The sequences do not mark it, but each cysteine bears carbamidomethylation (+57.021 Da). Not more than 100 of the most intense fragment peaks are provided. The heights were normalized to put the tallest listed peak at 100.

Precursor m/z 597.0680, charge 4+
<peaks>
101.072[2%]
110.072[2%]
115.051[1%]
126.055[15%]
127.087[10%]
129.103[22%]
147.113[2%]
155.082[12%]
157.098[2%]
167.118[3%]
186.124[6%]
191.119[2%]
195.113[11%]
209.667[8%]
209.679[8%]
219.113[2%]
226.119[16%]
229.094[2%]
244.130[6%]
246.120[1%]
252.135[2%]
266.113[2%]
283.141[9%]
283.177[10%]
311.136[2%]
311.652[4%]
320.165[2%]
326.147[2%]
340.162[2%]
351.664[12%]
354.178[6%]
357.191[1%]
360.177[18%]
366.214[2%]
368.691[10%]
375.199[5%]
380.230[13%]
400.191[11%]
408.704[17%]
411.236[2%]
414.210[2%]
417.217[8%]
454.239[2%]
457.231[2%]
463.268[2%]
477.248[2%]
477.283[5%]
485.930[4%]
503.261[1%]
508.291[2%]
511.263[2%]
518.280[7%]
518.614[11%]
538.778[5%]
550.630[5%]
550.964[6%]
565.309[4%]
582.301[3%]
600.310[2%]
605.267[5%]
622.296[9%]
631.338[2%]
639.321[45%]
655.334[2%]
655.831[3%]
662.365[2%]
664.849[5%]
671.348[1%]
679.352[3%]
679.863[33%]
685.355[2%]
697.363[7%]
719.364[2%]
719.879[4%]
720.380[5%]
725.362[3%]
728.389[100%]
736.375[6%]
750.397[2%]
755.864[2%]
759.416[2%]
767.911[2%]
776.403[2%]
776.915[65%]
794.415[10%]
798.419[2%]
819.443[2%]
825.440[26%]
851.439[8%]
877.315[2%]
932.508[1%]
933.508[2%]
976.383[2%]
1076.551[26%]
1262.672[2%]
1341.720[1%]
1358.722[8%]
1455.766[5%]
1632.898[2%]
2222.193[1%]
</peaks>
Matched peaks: {"y1": 147.113, "y4": 375.199, "y5": 503.261, "y5(2+)": 252.135, "y6": 600.310, "y7": 697.363, "y8": 794.415, "y9": 851.439, "y11": 1076.551, "y11(2+)": 538.778, "y13(2+)": 631.338, "y14": 1358.722, "y14(2+)": 679.863, "y15": 1455.766, "y15(2+)": 728.389, "y15(3+)": 485.930, "y16(2+)": 776.915, "y16(3+)": 518.280, "y17(2+)": 825.440, "y17(3+)": 550.630, "b2": 115.051, "b3": 229.094, "b4": 357.191, "b5": 454.239, "b6": 582.301, "b7": 639.321, "b7(2+)": 320.165, "b8": 736.375, "b8(2+)": 368.691, "b9(2+)": 417.217, "b16(2+)": 767.911, "y1-H2O": 129.103, "y2-NH3": 244.130, "y14-NH3(2+)": 671.348, "y15-NH3(2+)": 719.879, "b4-NH3": 340.162, "b5-NH3(2+)": 219.113, "b6-NH3(2+)": 283.141, "b7-NH3": 622.296, "b7-NH3(2+)": 311.652, "b8-NH3(2+)": 360.177, "b9-NH3(2+)": 408.704, "b10-NH3(2+)": 457.231, "internal-GP-CO": 127.087, "internal-GP": 155.082, "internal-PP-CO": 167.118, "internal-GK": 186.124, "internal-PP": 195.113, "internal-PQ": 226.119, "internal-PGK": 283.177, "internal-PPGK": 380.230, "internal-KPQG": 411.236, "internal-PQGPP": 477.248, "internal-PPPGK": 477.283, "internal-PGKPQ": 508.291, "internal-PGKPQG": 565.309, "Q immonium": 101.072, "y16(3+) M+1": 518.614, "y17(3+) M+1": 550.964, "y15-NH3(2+) M+1": 720.380}
Plausible peptides:
1. GGNKPQGPPPPPGKPQGPPPQGGNK [secure, 99%]
Formula: C105H165N33O31
Calculated monoisotopic mass: 2384.2349 Da
Cleavages seen: 19 of 24
Protein match: Basic salivary proline-rich protein 1 (PRB1, P04280)
Position in protein: 43-67
Neutral mass: 2384.243 Da
Stretches of unproven order: G13-K14, P15-Q16, G22-N24

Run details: Species of origin: Homo sapiens. Sample conditions: material: stimulated saliva; extract: LysC and trypsin digest; method: nano-LC C18 reversed phase, Q Exactive HF, top12 DDA HCD. The data were collected using HCD fragmentation.